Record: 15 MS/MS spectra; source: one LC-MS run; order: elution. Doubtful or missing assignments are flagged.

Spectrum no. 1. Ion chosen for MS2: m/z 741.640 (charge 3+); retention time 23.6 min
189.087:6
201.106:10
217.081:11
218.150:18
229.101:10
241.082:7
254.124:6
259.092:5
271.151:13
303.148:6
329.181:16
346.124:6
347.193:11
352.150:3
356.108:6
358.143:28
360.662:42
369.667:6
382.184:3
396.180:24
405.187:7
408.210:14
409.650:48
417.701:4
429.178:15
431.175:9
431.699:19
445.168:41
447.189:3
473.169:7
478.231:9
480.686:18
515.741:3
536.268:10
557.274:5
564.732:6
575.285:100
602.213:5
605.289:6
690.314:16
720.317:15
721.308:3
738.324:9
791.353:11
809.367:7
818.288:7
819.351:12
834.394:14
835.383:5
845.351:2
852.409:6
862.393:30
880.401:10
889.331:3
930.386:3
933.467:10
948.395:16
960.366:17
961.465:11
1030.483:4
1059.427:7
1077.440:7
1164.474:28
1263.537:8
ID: NRHQS(+79.97)DAAVSEEEDPMEAK (high, 99%)
Mods: phosphorylation on S5; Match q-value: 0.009; Protein's organism: Leishmania mexicana; Order taken from the database: N1-R2, S5-D6, A18-K19
Fragment assignments:
575.285 y5
409.650 b6++
360.662 b6-H3PO4++
445.168 b7++
862.393 b8-H3PO4
358.143 int(PME)
1164.474 y10
396.180 b7-H3PO4++
431.699 b8-H3PO4++
218.150 y2
480.686 b8++
960.366 b8
690.314 y6
948.395 y8
329.181 y3-H2O
429.178 int(PMEA)
720.317 b6-H3PO4
408.210 b3
271.151 b2
819.351 y7
347.193 y3
791.353 b7-H3PO4
961.465 b9-H3PO4
217.081 int(SE)
229.101 int(PM)
201.106 int(PM-CO)
536.268 b4
478.231 y4
1263.537 y11
818.288 b6
1059.427 b9
241.082 int(EE-H2O)
473.169 int(EDPM)
1077.440 y9
189.087 int(SE-CO)
564.732 b10-H2O++
346.124 int(SEE)
254.124 b2-NH3
303.148 b5-H3PO4++
605.289 b5-H3PO4
557.274 y5-H2O
259.092 int(EE)
889.331 b7
930.386 y8-H2O

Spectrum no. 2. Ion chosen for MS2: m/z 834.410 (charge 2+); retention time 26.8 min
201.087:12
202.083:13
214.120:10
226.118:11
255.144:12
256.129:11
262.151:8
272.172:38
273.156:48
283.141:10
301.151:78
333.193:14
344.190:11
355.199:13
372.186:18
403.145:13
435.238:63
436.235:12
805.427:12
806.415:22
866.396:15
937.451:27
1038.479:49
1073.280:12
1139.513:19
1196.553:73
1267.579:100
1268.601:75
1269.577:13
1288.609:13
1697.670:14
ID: VSGGVAGTTASTQDYPR at M+1 (high, 99%)
Mods: none; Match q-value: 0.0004; Protein's organism: Leishmania mexicana; Order taken from the database: V1-G4, S11-D14, P16-R17
Fragment assignments:
1267.579 y12
301.151 b4
1196.553 y11
435.238 y3
1038.479 y9
273.156 a4
272.172 y2
937.451 y8
1139.513 y10
866.396 y7
202.083 int(SGG)
255.144 y2-NH3
226.118 b3-H2O
283.141 b4-H2O
214.120 int(GGV)

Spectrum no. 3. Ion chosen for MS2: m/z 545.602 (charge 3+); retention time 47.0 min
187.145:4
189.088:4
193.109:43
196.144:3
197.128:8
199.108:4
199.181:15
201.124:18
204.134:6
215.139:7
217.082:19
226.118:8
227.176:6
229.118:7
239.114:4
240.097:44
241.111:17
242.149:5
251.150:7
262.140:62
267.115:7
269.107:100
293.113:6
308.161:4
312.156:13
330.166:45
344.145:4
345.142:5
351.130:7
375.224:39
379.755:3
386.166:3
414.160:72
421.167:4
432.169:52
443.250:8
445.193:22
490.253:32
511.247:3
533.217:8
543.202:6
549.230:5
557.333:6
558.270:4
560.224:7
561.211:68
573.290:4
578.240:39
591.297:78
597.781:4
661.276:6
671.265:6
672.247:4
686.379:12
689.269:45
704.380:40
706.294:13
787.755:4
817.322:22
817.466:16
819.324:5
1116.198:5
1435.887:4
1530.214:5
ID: HMYEQQLITDLDK at M+1 (high, 99%)
Mods: none; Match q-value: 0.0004; Protein's organism: Leishmania mexicana; Order taken from the database: H1-M2, D12-K13
Fragment assignments:
269.107 b2
591.297 y5
414.160 b3-H2O
561.211 b4
262.140 y2
432.169 b3
689.269 b5
330.166 int(ITD)
704.380 y6
375.224 y3
490.253 y4
817.322 b6
445.193 int(TDLD)
217.082 int(TD)
201.124 int(DL-CO)
241.111 a2
817.466 y7
199.181 int(LI-CO)
312.156 int(ITD-H2O)
197.128 int(IT-H2O)
443.250 int(LITD)
533.217 a4
215.139 int(IT)
229.118 int(DL)
671.265 b5-H2O
543.202 b4-H2O
661.276 a5
227.176 int(LI)
293.113 int(YE)
345.142 b5++
549.230 int(YEQQ)
242.149 int(QL)
672.247 b5-NH3
187.145 int(IT-CO)
344.145 int(DLD)
573.290 y5-H2O
189.088 int(TD-CO)
386.166 int(EQQ)

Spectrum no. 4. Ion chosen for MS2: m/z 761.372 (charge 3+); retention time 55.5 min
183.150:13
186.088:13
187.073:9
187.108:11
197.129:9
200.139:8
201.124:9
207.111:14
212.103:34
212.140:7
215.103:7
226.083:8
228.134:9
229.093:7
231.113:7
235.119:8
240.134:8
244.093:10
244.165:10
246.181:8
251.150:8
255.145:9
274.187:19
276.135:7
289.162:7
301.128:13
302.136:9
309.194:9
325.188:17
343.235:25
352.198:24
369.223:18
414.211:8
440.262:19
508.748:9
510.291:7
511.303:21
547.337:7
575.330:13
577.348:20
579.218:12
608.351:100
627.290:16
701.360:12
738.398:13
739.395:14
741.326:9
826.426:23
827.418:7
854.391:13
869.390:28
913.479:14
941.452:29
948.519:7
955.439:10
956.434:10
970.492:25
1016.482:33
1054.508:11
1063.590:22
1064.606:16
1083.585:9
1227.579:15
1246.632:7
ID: GADFHVNQPLFVTGGDDYTVK at M+2 (fairly high, 90%)
Mods: none; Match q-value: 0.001; Protein's organism: Leishmania mexicana; Order taken from the database: G1-D3, F4-V6, P9-F11, G14-D17, Y18-T19, V20-K21
Fragment assignments:
869.390 b8
627.290 b6
854.391 y8
1054.508 y10
956.434 y9 isotope
955.439 y9
244.093 b3
741.326 b7
226.083 b3-H2O
246.181 y2
827.418 y15++
510.291 y4

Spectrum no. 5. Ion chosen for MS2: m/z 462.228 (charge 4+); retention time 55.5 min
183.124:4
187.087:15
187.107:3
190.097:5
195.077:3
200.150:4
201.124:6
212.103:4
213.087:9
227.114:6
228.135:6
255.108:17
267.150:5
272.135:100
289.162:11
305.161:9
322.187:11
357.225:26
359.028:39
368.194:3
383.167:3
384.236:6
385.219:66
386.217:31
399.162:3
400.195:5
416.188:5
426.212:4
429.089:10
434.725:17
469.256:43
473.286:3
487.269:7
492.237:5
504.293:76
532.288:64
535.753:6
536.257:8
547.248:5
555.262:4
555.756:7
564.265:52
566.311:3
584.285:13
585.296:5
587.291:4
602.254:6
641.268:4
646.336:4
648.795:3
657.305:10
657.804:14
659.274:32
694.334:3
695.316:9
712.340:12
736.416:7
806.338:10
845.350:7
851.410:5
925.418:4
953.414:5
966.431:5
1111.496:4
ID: RDLFWGSDRQDFFR at M+1 (high, 99%)
Mods: none; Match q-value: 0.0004; Protein's organism: Leishmania mexicana; Order taken from the database: R1-D2, F13-R14
Fragment assignments:
272.135 b2
504.293 a4
385.219 b3
532.288 b4
564.265 y9++
469.256 y3
357.225 a3
255.108 b2-NH3
434.725 y6++
657.804 y10++ isotope
584.285 y4
712.340 y5
322.187 y2
657.305 y10++
305.161 y2-NH3
695.316 y5-NH3
536.257 y8++ isotope
555.756 y9-NH3++
535.753 y8++
400.195 int(DRQ)
416.188 int(GSDR)
492.237 y7++
851.410 y6-NH3
555.262 y9-H2O++
426.212 y6-NH3++
648.795 y10-NH3++
368.194 b3-NH3
694.334 y5-H2O

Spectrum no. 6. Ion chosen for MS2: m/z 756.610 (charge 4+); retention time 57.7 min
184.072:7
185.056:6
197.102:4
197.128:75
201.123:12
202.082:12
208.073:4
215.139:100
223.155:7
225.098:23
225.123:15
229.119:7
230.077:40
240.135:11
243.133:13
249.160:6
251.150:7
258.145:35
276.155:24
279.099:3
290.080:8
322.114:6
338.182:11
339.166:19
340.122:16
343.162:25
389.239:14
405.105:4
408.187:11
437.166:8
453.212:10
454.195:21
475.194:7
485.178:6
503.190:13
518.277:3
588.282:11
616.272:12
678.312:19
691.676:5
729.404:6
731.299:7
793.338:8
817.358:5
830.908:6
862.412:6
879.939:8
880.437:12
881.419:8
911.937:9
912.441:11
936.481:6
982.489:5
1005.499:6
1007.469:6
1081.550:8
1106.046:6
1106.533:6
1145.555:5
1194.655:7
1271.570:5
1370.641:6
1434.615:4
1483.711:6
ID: EINDLYDSHIVANLRM(+15.99)DTIDC(+57.02)EIEK at M+1 (fairly high, 90%)
Mods: oxidation on M16 and carbamidomethylation on C21; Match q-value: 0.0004; Protein's organism: Leishmania mexicana; Order taken from the database: E1-I2, N3-S8, H9-I10, N13-D17, T18-I19, E24-K25
Fragment assignments:
215.139 a2
258.145 y2-H2O
343.162 int(IND)
276.155 y2
454.195 b4-H2O
339.166 b3-H2O
678.312 y5
340.122 int(DSH)
225.123 b2-H2O
389.239 y3
503.190 int(YDSH)
243.133 b2
880.437 y15-CH4SO++ isotope
338.182 int(SHI)
912.441 y15++ isotope
911.937 y15++
793.338 y6
879.939 y15-CH4SO++
1370.641 b12
1106.533 b19-H2O++
322.114 int(DSH-H2O)
862.412 y14++
1007.469 y8
691.676 y17+++
405.105 int(DC(+57.02)E)
518.277 y4

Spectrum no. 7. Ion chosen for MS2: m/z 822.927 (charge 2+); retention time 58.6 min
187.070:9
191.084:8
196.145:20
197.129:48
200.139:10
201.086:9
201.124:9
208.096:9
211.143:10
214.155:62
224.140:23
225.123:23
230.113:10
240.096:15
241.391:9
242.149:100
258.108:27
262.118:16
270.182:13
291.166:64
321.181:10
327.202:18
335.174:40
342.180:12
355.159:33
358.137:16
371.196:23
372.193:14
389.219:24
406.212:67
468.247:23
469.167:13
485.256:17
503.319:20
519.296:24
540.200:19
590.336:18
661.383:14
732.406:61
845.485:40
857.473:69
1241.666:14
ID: IQEQNDAIAAAIAGMK at M+1 (high, 98%)
Mods: none; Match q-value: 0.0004; Order taken from the database: I1-Q2, Q4-A7, G14-K16
Fragment assignments:
242.149 b2
406.212 y4
214.155 a2
732.406 y8
335.174 y3
845.485 y9
258.108 int(QE)
519.296 y5
371.196 b3
225.123 b2-NH3
224.140 b2-H2O
590.336 y6
327.202 int(AIAA)
358.137 int(QND)
240.096 int(QE-H2O)
230.113 int(QE-CO)
187.070 int(DA)

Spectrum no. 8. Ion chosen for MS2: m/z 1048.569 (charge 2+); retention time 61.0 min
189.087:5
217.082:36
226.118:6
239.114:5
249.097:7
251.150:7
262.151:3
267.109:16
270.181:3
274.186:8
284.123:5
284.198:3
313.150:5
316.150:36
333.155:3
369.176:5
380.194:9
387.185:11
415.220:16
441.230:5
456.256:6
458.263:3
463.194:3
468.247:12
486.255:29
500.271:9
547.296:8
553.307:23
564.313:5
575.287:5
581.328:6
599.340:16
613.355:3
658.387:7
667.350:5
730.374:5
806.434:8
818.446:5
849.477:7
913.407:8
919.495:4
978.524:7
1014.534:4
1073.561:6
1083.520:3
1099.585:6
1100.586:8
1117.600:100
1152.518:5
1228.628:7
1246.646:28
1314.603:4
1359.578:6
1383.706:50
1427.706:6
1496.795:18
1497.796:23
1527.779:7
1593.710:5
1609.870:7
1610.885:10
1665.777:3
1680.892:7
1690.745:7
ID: SEVVALLHEPTTGTIWVSR at M+1 (high, 99%)
Mods: none; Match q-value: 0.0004; Protein's organism: Leishmania mexicana; Order taken from the database: S1-E2, P10-T11, G13-I15, W16-V17, S18-R19
Fragment assignments:
1117.600 y10
1383.706 y12
316.150 b3
217.082 b2
486.255 b5
1246.646 y11
1497.796 y13 isotope
1496.795 y13
415.220 b4
267.109 int(HE)
599.340 b6
468.247 b5-H2O
1610.885 y14 isotope
380.194 int(LHE)
1100.586 y10-NH3
547.296 y4
1609.870 y14
1680.892 y15
978.524 b9
249.097 int(HE-H2O)
1228.628 y11-H2O
251.150 int(LH)
849.477 b8
581.328 b6-H2O
1099.585 y10-H2O
818.446 y7
189.087 a2
239.114 int(HE-CO)
919.495 y8
284.198 int(VAL)
262.151 y2
458.263 a5
270.181 int(VVA)

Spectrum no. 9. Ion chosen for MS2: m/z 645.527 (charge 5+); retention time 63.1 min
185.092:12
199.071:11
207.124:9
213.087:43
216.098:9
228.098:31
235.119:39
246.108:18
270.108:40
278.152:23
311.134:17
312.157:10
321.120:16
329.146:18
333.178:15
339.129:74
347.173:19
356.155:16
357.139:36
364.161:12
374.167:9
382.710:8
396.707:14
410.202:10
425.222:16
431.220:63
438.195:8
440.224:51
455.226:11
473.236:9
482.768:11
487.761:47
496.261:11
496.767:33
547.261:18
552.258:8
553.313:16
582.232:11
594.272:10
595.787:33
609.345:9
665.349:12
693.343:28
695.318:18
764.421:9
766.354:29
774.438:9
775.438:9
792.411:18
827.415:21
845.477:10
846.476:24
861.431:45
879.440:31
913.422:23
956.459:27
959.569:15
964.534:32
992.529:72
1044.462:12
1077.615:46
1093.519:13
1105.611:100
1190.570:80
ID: DAHRGGVVSLLPDGSVQSSAVPHESMLAFMK at M+1 (fairly high, 85%); alternatively other (very low, 15%)
Mods: none; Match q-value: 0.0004; Protein's organism: Leishmania mexicana; Order taken from the database: D1-G6, P12-V21, S25-M26, M30-K31
Fragment assignments:
1105.611 b11
1190.570 y10
992.529 b10
431.220 b9-H2O++
440.224 b9++
487.761 b10-H2O++
1077.615 a11
861.431 b9-H2O
213.087 int(PD)
270.108 int(PDG)
235.119 int(PH)
357.139 int(PDGS)
496.767 b10++
595.787 y10++
964.534 a10
228.098 int(SSA-H2O)
879.440 b9
693.343 b7
956.459 y8
278.152 y2
827.415 y7
347.173 b7++
695.318 int(PHESML)
547.261 y9++
246.108 int(SSA)
792.411 b8
425.222 y3
553.313 b11++
396.707 b8++
1093.519 y9
364.161 int(PHE)
665.349 a7
185.092 int(PD-CO)
582.232 int(PHESM)
496.261 y4
594.272 b6
207.124 int(PH-CO)
216.098 int(QS)
764.421 a8
609.345 y5
374.167 int(QSSA)

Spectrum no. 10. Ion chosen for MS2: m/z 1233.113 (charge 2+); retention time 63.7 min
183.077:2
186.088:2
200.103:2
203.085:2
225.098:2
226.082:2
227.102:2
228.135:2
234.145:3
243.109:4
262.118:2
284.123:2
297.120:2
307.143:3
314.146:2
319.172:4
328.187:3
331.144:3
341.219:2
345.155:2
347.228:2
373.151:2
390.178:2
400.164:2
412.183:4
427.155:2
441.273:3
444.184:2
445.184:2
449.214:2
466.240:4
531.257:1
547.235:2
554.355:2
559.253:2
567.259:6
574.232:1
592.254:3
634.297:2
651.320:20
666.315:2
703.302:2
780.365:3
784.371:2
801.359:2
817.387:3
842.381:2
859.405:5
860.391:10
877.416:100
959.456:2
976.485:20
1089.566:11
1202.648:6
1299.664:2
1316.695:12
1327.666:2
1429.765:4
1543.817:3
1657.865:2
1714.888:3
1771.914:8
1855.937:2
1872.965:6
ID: MAQNFTGGNNINLLVPEGQFGSR at M+1 (high, 99%)
Mods: none; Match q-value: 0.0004; Protein's organism: Leishmania mexicana; Order taken from the database: M1-A2, G18-Q19, G21-R23
Fragment assignments:
877.416 y8
651.320 y6
976.485 y9
1316.695 y12
1089.566 y10
860.391 y8-NH3
1771.914 y17
1202.648 y11
1872.965 y18
859.405 y8-H2O
1429.765 y13
466.240 y4
412.183 int(PEGQ)
319.172 y3
243.109 int(QN)
1543.817 y14
592.254 b5
1714.888 y16
780.365 y7
331.144 b3
445.184 b4
1657.865 y15
262.118 int(NF)
227.102 int(PE)
449.214 y4-NH3
186.088 int(GQ)
284.123 int(PEG)
1299.664 y12-NH3
559.253 int(PEGQF)
200.103 int(AQ)
203.085 b2
959.456 y9-NH3
390.178 int(QNF)
341.219 int(INL)
314.146 int(AQN)
1855.937 y18-NH3
228.135 int(NI)
634.297 y6-NH3

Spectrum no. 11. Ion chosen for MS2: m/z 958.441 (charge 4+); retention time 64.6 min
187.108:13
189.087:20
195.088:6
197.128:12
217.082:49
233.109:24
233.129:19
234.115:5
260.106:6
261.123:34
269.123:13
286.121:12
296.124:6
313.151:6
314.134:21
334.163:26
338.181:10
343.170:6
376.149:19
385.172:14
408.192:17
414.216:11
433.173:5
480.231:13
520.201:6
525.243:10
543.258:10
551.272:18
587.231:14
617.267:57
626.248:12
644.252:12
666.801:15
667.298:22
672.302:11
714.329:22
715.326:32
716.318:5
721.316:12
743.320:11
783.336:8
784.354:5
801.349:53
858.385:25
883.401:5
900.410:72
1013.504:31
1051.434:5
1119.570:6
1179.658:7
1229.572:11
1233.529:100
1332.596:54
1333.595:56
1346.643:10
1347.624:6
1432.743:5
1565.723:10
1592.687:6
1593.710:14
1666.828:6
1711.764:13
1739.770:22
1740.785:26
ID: ARDHAYSGPYDVPYFPTDASDGVPGMKEEEVITDV at M+3 (fairly high, 90%)
Mods: none; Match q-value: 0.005; Protein's organism: Leishmania mexicana; Order taken from the database: A1-D3, P9-D11, P16-V23, P24-I32, T33-V35
Fragment assignments:
1233.529 b11
617.267 b11++
1333.595 b12 isotope
1332.596 b12
801.349 b7
715.326 b13++
334.163 y3
1740.785 b15 isotope
858.385 b8
667.298 b12++ isotope
1739.770 b15
714.329 b6
314.134 int(PTD)
376.149 int(PYD)
551.272 b5
408.192 int(PYF)
666.801 b12++
385.172 int(PTDA)
587.231 int(PTDASD)
480.231 b4
286.121 int(PGM)
721.316 int(PYFPTD)
672.302 int(PGMKEE)
414.216 int(PGMK)
1346.643 y12
543.258 int(PGMKE)
1592.687 b14
296.124 int(PTD-H2O)
343.170 b3
433.173 int(GPYD)

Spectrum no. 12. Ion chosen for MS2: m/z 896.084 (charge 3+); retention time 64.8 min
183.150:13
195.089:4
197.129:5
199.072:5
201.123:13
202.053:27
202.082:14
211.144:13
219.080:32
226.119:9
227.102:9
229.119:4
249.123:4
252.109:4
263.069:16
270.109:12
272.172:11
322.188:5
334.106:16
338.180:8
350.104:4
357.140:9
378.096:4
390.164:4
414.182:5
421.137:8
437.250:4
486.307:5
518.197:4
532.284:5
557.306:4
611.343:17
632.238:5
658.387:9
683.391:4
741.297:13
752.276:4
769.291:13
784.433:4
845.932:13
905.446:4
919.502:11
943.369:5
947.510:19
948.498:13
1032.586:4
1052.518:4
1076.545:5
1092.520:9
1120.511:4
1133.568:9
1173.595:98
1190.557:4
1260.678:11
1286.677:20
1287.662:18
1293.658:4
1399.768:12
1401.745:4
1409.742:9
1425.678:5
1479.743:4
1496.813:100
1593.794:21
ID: AM(+15.99)DSPSSMDNHPLLPEYTFVVYR at M+1 (high, 98%)
Mods: oxidation on M2; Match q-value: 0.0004; Protein's organism: Leishmania mexicana; Order taken from the database: A1-M2, S6-H11, F19-V20, Y22-R23
Fragment assignments:
1496.813 y12
1173.595 y9
219.080 b2
1286.677 y10
947.510 y7
334.106 b3
263.069 int(M(+15.99)D)
211.144 int(PL)
183.150 int(PL-CO)
270.109 b3-CH4SO
1399.768 y11
357.140 b4-CH4SO
227.102 int(PE)
421.137 b4
338.180 y2
632.238 int(PSSMDN)
1076.545 y8
437.250 y3
518.197 b5
683.391 y5
249.123 int(TF)
390.164 int(PEY)
784.433 y6
350.104 int(M(+15.99)DS)
252.109 int(NH)

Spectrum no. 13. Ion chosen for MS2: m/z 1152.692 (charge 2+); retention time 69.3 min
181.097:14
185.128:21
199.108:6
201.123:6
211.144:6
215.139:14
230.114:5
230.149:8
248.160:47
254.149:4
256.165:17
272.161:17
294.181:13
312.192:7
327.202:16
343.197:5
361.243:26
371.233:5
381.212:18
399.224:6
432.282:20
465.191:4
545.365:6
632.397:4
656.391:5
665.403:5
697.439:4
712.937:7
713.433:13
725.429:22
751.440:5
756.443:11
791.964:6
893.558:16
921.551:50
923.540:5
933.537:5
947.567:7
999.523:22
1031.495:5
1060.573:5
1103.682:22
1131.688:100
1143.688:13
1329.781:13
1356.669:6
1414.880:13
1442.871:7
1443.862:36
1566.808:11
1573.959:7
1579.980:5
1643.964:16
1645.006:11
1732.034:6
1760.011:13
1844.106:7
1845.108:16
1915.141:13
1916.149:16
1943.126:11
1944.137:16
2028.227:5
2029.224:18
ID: LAAALERPVPLPTLSAASLALTK at M+1 (high, 99%)
Mods: none; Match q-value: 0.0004; Protein's organism: Leishmania mexicana; Order taken from the database: L1-A2, L5-R7, P8-V9, P10-L11, P12-T13, S15-A17, T22-K23
Fragment assignments:
1131.688 b11
921.551 b9
248.160 y2
1443.862 b14 isotope
361.243 y3
725.429 b7
185.128 b2
432.282 y4
256.165 b3
272.161 int(LSA)
893.558 a9
1916.149 a20 isotope
327.202 b4
1944.137 b20 isotope
215.139 int(TL)
181.097 int(PT-H2O)
713.433 b14-NH3++
1414.880 a14
1329.781 b13
294.181 int(PVP)
1915.141 a20
756.443 b15-H2O++
1943.126 b20
230.149 y2-H2O
312.192 int(LPT)
712.937 b14-H2O++
1442.871 b14
199.108 int(PT)
545.365 y5
791.964 b16-H2O++
211.144 int(PL)
201.123 int(LS)
399.224 int(PTLS)
665.403 b13++
656.391 b13-H2O++
343.197 int(LSAA)
923.540 y18-H2O++
230.114 int(SAA)
697.439 a7
254.149 int(LSA-H2O)
632.397 y6

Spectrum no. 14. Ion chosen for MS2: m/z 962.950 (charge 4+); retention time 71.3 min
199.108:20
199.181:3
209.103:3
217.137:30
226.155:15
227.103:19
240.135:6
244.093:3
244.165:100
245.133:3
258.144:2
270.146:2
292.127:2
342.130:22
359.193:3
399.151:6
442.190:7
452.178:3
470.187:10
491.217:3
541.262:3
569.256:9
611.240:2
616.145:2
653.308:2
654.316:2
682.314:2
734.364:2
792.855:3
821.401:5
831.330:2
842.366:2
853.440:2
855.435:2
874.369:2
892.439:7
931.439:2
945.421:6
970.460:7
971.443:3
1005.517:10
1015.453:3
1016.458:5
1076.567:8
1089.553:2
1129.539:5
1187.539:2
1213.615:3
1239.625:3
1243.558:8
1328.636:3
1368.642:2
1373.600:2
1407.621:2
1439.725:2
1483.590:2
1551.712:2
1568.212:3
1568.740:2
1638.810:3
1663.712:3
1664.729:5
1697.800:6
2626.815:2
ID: IMPEDGAVASDN(+0.98)RSWQAIYQEGTDHAIASFLDDPK (low, 45%); alternatively IMPEDGAVASDNRSWQAIYQEGTDHAIASFLDDPK at M+1 (very low, 20%); alternatively IMPEDGAVASDNRSWQ(+0.98)AIYQEGTDHAIASFLDDPK (very low, 10%); alternatively IMPEDGAVASDNRSWQAIYQ(+0.98)EGTDHAIASFLDDPK (very low, 10%)
Protein's organism: Leishmania mexicana
Fragment assignments (top candidate):
244.165 y2
217.137 a2
342.130 int(PED)
199.108 int(PE-CO)
227.103 int(PE)
226.155 y2-H2O
470.187 int(PEDGA)
1005.517 y9
569.256 int(PEDGAV)
1076.567 y10
892.439 y8
240.135 int(VAS-H2O)
399.151 int(PEDG)
945.421 y17-NH3++
821.401 y7
244.093 int(DGA)
245.133 b2
359.193 y3
971.443 b10
1328.636 y12
209.103 int(HA)
1568.212 y28++
1213.615 y11
258.144 int(VAS)
734.364 y6
292.127 int(YQ)

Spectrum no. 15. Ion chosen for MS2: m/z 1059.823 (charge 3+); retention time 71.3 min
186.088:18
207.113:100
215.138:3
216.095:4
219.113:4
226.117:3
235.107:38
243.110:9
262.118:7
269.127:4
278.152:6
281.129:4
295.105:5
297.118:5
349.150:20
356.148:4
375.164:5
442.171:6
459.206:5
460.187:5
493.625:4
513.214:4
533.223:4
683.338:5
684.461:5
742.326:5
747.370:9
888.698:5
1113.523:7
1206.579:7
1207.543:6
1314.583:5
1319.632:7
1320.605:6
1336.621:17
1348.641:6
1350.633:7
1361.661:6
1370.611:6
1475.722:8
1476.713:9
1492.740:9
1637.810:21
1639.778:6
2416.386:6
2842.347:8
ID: SFNAGASMWATMEALDRPGMPRDELYMK at M+2 (fairly high, 90%)
Mods: none; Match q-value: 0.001; Protein's organism: Leishmania mexicana; Order taken from the database: S1-F2, A4-A6, S7-D16, P18-D23, E24-Y26, M27-K28
Fragment assignments:
207.113 a2
235.107 b2
349.150 b3
186.088 int(NA)
1336.621 y11
1476.713 y12-NH3 isotope
1492.740 y12
243.110 int(NAG)
1475.722 y12-NH3
1319.632 y11-NH3
262.118 int(FN)
278.152 y2
683.338 y5
1314.583 y22++
459.206 b5-H2O
460.187 b5-NH3
216.095 int(GAS)

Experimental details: Species of origin: Leishmania mexicana MHOM/GT/2001/U1103. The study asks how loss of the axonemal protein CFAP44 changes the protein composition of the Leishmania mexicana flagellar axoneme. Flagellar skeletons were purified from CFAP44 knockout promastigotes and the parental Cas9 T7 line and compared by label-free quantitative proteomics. Promastigotes extracted with 1% octylglucoside, then 1M NaCl; flagellar skeletons purified by sucrose gradient centrifugation; FASP tryptic digestion; LC-MS/MS on Q Exactive; label-free quantitation (SINQ). Sample details: strain: MHOM/GT/2001/U1103 Cas9 T7; material: flagellar skeletons (axonemes) of promastigotes; genotype: parental (Cas9 T7); extract: detergent- and salt-insoluble flagellar skeleton fraction. Protein cleavage by trypsin. MS instrument: Q Exactive | fragmentation: HCD.